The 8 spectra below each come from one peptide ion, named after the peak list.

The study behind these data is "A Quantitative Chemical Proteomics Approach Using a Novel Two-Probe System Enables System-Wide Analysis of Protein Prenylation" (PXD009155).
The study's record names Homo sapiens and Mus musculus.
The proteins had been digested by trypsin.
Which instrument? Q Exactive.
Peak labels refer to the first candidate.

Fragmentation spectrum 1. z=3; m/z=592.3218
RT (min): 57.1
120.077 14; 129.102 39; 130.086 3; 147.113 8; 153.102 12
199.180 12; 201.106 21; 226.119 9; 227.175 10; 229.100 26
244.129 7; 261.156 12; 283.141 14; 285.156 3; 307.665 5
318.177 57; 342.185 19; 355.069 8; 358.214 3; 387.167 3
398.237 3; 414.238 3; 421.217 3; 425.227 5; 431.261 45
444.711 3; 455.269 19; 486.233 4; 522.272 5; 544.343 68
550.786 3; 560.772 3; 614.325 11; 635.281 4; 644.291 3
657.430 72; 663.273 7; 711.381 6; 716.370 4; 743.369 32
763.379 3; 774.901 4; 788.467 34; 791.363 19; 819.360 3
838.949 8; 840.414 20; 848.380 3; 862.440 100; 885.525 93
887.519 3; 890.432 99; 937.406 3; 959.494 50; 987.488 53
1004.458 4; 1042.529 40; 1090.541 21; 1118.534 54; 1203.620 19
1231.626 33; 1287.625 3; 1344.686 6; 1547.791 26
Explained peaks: 147.113 y1 +K; 261.156 y2 +N; 318.177 y3 +G; 431.261 y4 +I; 544.343 y5 +L; 657.430 y6 +I; 788.467 y7 +M; 885.525 y8 +P; 1547.791 y13; 614.325 b5; 307.665 b5 2+; 743.369 b6 +E; 890.432 b7 +F; 987.488 b8 +P; 1118.534 b9 +M; 1231.626 b10 +I; 1344.686 b11 +L; 129.102 y1-H2O; 130.086 y1-NH3; 244.129 y2-NH3; 414.238 y4-NH3; 862.440 a7; 959.494 a8; 1090.541 a9; 1203.620 a10; 199.180 int(IL-CO); 201.106 int(PM-CO); 227.175 int(IL); 229.100 int(PM); 285.156 int(IGN); 342.185 int(PMI); 358.214 int(MIL); 398.237 int(LIGN); 455.269 int(PMIL)
Assignment: VKDRDEFPMILIGNK
P(correct): 99%
Chemical formula: C79H131N21O23S
Calculated mass: 1773.9447 Da
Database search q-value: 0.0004
Protein's organism: Homo sapiens
Measured neutral mass: 1773.944 Da
Residues whose order the peaks leave open: V1-K2, D3-D5

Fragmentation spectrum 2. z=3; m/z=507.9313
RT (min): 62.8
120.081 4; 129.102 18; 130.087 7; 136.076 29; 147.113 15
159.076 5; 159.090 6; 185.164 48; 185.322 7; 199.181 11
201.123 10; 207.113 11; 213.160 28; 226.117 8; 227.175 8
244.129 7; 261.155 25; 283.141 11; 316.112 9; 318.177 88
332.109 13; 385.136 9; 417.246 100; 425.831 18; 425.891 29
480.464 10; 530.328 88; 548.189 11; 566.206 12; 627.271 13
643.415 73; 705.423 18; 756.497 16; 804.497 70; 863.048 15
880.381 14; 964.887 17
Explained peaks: 147.113 y1 +K; 261.155 y2 +N; 318.177 y3 +G; 417.246 y4 +V; 530.328 y5 +L; 643.415 y6 +L; 756.497 y7 +L; 566.206 b5; 129.102 y1-H2O; 130.087 y1-NH3; 244.129 y2-NH3; 207.113 a2; 159.076 int(AS); 185.164 int(LV-CO); 199.181 int(LL-CO); 213.160 int(LV); 227.175 int(LL); 316.112 int(EDA); 332.109 int(SED); 136.076 imm Y
Assignment: YASEDAELLLVGNK
P(correct): 99%
Chemical formula: C67H108N16O24
Calculated mass: 1520.7722 Da
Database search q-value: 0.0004
Measured neutral mass: 1520.772 Da
Residues whose order the peaks leave open: Y1-D5, A6-E7

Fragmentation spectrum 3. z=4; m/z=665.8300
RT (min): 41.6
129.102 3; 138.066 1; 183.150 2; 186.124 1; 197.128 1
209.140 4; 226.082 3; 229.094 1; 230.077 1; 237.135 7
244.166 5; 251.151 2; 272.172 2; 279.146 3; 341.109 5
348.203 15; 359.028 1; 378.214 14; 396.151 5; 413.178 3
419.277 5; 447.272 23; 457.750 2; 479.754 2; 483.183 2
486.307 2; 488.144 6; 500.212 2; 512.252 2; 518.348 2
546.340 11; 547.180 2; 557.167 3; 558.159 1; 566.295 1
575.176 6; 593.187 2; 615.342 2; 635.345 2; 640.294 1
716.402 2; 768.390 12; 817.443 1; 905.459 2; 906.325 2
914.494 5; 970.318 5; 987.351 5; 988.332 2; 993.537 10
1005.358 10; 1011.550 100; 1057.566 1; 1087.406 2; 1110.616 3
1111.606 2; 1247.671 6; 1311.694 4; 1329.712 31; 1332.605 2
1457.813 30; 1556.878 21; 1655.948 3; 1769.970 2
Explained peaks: 244.166 y2 +PK; 486.307 y4 +NK; 615.342 y5 +E; 817.443 y7 +TT; 914.494 y8 +P; 457.750 y8 2+; 1011.550 y9 +P; 1110.616 y10 +V; 1247.671 y11 +H; 1457.813 y13 +PI; 1556.878 y14 +V; 1655.948 y15 +V; 593.187 b5; 1005.358 b9; 129.102 y1-H2O; 993.537 y9-H2O; 226.082 b2-H2O; 341.109 b3-H2O; 488.144 b4-H2O; 575.176 b5-H2O; 987.351 b9-H2O; 988.332 b9-NH3; 1087.406 b10-NH3; 197.128 int(VP); 209.140 int(HV-CO); 229.094 int(NN); 230.077 int(ND); 237.135 int(HV); 251.151 int(IH); 348.203 int(PIH); 413.178 int(PSNN); 447.272 int(VPIH); 640.294 int(PPTTEN)
Assignment: ENDM(ox)SPSNNVVPIHVPPTTENKPK
P(correct): 99%
Chemical formula: C113H182N32O40S
Calculated mass: 2659.2912 Da
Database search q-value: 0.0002
Protein's organism: Homo sapiens
Measured neutral mass: 2659.291 Da
Residues whose order the peaks leave open: E1-S5, P6-N9, P12-I13, N21-K22, P23-K24

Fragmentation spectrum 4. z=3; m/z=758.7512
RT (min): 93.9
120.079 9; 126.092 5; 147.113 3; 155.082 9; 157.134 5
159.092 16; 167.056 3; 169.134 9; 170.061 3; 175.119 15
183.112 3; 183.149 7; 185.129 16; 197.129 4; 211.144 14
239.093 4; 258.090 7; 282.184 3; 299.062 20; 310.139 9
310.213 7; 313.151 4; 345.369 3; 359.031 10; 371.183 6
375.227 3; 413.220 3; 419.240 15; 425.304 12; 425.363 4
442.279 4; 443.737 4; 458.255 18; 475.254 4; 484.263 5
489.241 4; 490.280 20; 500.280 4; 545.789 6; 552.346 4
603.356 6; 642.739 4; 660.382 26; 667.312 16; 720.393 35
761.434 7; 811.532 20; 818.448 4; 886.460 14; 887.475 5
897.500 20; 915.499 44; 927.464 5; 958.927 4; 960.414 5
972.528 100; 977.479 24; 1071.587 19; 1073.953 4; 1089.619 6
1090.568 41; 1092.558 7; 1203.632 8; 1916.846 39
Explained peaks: 175.119 y1 +R; 419.240 y3 +PF; 490.280 y4 +A; 603.356 y5 +I; 660.382 y6 +G; 761.434 y7 +T; 818.448 y8 +G; 915.499 y9 +P; 458.255 y9 2+; 972.528 y10 +G; 1071.587 y11 +V; 211.144 b2 +LP; 720.393 b7; 977.479 b9 +PC(cam); 1090.568 b10 +I; 1203.632 b11 +L; 897.500 y9-H2O; 183.149 a2; 155.082 int(GP); 157.134 int(IA-CO); 185.129 int(IA); 258.090 int(PC(cam)); 310.139 int(PPD); 313.151 int(GPGT); 484.263 int(LPC(cam)I); 120.079 imm F
Assignment: LPPDPSLPC(cam)ILVGPGTGIAPFR
P(correct): 99%
Chemical formula: C105H168N26O28S
Calculated mass: 2273.2242 Da
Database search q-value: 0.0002
Protein's organism: Homo sapiens
Measured neutral mass: 2273.232 Da
Residues whose order the peaks leave open: L1-P2, P3-L7, P8-C9, P20-F21

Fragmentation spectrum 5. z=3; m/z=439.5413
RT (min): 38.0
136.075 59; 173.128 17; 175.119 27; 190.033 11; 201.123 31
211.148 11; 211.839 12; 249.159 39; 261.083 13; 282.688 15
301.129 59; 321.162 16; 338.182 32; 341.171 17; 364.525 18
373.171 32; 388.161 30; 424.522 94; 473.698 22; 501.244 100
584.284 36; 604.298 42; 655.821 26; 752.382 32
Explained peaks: 175.119 y1 +R; 338.182 y2 +Y; 373.171 y5 2+ +PM(ox)Y; 301.129 b2 +YH; 388.161 b3 +S; 501.244 b4 +L; 584.284 y4-CH4SO; 341.171 y5-CH4SO 2+; 173.128 int(SL-CO); 201.123 int(SL); 136.075 imm Y
Assignment: YHSLAPM(ox)YYR
P(correct): 99%
Chemical formula: C61H85N15O16S
Calculated mass: 1315.6019 Da
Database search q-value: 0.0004
Measured neutral mass: 1315.602 Da
Residues whose order the peaks leave open: Y1-H2, P6-Y8

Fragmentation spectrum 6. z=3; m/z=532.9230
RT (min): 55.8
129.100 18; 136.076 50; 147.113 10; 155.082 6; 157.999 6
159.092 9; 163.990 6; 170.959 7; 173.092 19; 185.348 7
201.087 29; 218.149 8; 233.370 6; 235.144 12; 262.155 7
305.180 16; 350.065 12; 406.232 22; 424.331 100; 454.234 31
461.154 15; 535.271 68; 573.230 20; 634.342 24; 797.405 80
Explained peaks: 147.113 y1 +K; 218.149 y2 +A; 305.180 y3 +S; 406.232 y4 +T; 535.271 y5 +E; 634.342 y6 +V; 797.405 y7 +Y; 201.087 b2 +AE; 573.230 b5 +EWG; 454.234 y8-H2O 2+; 173.092 a2; 136.076 imm Y; 159.092 imm W
Assignment: AEEWGVQYVETSAK
P(correct): 99%
Chemical formula: C71H105N17O25
Calculated mass: 1595.7468 Da
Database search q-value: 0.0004
Measured neutral mass: 1595.747 Da
Residues whose order the peaks leave open: A1-E2, E3-G5, V6-Q7

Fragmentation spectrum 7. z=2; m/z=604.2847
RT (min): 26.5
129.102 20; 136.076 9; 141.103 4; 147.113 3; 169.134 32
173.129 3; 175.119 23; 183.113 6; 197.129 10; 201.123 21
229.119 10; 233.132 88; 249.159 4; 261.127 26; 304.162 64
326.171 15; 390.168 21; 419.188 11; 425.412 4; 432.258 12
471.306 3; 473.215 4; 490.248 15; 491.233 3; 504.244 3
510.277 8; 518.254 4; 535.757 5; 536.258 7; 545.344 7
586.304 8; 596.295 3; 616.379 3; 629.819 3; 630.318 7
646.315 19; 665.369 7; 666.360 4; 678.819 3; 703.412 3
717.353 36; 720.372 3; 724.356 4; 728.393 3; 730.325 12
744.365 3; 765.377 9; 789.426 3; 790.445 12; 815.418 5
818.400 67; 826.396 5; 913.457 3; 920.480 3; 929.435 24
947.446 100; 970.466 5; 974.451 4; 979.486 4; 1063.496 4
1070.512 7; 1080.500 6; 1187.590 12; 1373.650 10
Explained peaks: 175.119 y1 +R; 304.162 y2 +E; 419.188 y3 +D; 518.254 y4 +V; 646.315 y5 +Q; 717.353 y6 +A; 818.400 y7 +T; 947.446 y8 +E; 261.127 b2 +M(ox)I; 390.168 b3 +E; 929.435 y8-H2O; 197.129 b2-CH4SO; 326.171 b3-CH4SO; 233.132 a2
Assignment: M(ox)IETAQVDER
P(correct): 99%
Chemical formula: C48H82N14O20S
Calculated mass: 1206.5551 Da
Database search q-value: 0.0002
Measured neutral mass: 1206.555 Da
Residues whose order the peaks leave open: M1-I2

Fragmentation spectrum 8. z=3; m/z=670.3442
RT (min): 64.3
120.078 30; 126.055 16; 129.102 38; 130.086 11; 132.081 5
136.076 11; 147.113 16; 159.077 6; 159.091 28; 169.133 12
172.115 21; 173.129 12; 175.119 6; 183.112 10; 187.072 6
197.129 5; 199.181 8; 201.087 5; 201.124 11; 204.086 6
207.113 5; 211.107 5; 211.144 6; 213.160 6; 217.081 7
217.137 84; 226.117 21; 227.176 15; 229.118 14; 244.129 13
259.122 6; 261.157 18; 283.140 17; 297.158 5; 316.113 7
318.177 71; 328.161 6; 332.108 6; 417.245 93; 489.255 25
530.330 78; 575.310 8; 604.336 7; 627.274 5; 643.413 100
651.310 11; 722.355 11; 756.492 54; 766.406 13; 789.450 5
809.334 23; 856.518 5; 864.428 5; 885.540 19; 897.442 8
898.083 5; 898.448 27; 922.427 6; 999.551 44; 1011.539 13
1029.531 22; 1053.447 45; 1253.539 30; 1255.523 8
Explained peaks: 147.113 y1 +K; 261.157 y2 +N; 318.177 y3 +G; 417.245 y4 +V; 530.330 y5 +L; 643.413 y6 +L; 756.492 y7 +L; 885.540 y8 +E; 651.310 b5; 722.355 b6 +A; 1053.447 b9 +SED; 1253.539 b11 +AE; 627.274 b11 2+; 129.102 y1-H2O; 130.086 y1-NH3; 244.129 y2-NH3; 217.137 a2; 159.077 int(AS); 187.072 int(DA); 199.181 int(LL-CO); 201.087 int(AE); 201.124 int(ID-CO); 213.160 int(LV); 217.081 int(SE); 227.176 int(LL); 229.118 int(ID); 316.113 int(EDA); 332.108 int(SED); 136.076 imm Y
Assignment: MIDKYASEDAELLLVGNK
P(correct): 99%
Chemical formula: C88H145N21O30S
Calculated mass: 2008.0187 Da
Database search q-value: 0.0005
Measured neutral mass: 2008.011 Da
Residues whose order the peaks leave open: M1-Y5, S7-D9